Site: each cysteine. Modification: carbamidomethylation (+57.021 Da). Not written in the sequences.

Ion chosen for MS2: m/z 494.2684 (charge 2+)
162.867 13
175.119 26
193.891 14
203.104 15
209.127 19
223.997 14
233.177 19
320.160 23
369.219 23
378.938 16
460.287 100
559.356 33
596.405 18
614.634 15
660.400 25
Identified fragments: 175.119 = y1 | 460.287 = y4 | 559.356 = y5 | 660.400 = y6
Top hit: [Acetyl]-MPGTVATLR
Confidence: firm, 99%
Molecular formula: C42H74N12O13S | Error: +0.3 ppm | Bonds covered: 4 of 8 | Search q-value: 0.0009 | Organism: Homo sapiens

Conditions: The biological source of the sample is Homo sapiens. The study builds a proteome atlas of 18 human organs and 8 abundant blood cell types to infer which organs and cells contribute proteins to blood plasma, and applies organ-enriched protein panels to plasma from patient cohorts such as sepsis, pancreatitis and myocardial injury. These runs are gel-slice fractions of an erythrocyte lysate from a healthy donor. The peptides come from proteins digested with trypsin. These are HCD spectra acquired on Q Exactive.